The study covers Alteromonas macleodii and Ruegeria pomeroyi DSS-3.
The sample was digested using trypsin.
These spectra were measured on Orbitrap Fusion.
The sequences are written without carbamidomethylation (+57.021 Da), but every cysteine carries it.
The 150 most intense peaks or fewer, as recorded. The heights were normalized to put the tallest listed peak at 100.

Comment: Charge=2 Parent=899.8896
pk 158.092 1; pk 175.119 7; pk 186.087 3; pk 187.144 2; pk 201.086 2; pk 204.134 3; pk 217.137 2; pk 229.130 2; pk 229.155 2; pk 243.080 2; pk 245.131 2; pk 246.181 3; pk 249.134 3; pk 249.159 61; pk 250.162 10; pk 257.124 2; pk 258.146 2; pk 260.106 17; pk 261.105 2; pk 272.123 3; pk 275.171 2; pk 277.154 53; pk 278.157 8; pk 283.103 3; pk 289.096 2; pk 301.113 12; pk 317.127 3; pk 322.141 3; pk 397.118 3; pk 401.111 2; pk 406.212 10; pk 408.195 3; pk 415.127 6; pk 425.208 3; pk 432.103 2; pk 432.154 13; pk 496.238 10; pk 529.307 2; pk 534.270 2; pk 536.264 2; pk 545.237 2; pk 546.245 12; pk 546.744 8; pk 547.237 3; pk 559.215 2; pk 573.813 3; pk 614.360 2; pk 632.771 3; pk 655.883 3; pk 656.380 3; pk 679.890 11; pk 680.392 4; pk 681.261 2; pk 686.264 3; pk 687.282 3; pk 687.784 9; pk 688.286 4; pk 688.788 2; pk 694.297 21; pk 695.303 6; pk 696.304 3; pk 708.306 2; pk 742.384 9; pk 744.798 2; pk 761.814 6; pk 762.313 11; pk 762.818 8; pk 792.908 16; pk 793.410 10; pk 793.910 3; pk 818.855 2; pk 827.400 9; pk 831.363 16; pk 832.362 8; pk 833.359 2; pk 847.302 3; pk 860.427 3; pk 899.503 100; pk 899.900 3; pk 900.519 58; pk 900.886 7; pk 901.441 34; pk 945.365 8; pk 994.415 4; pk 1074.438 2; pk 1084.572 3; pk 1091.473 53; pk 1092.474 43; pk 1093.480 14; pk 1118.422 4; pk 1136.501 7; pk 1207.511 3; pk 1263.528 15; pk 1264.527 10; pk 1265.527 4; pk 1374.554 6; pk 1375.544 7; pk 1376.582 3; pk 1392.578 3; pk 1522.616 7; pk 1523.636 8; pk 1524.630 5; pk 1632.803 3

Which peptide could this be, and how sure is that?
YLMQGDPYHCQCVK, 0.99

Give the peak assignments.
158.092: internal QG-CO
186.087: internal QG
217.137: internal LM-CO
229.155: y2-NH3
245.131: internal LM
246.181: y2
249.159: a2
250.162: a2 isotope
260.106: internal MQ
277.154: b2
278.157: b2 isotope
289.096: internal CQ
301.113: internal QGD
317.127: internal MQG
406.212: y3
408.195: b3
432.154: internal MQGD
534.270: y4
536.264: b4
546.245: y8^2+
546.744: y8^2+ isotope
687.282: y11-H2O^2+
687.784: y11-NH3^2+
688.286: y11-NH3^2+ isotope
688.788: y11-NH3^2+ 2nd isotope
694.297: y5
695.303: y5 isotope
696.304: y5 2nd isotope
708.306: b6
761.814: y12^2+
762.313: y12^2+ isotope
762.818: y12^2+ 2nd isotope
831.363: y6
832.362: y6 isotope
833.359: y6 2nd isotope
994.415: y7
1074.438: y8-NH3
1091.473: y8
1092.474: y8 isotope
1093.480: y8 2nd isotope
1263.528: y10
1264.527: y10 isotope
1265.527: y10 2nd isotope
1374.554: y11-NH3
1375.544: b11-H2O
1522.616: y12

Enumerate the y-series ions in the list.
y2, y3, y4, y5, y6, y7, y8, y10 and y12.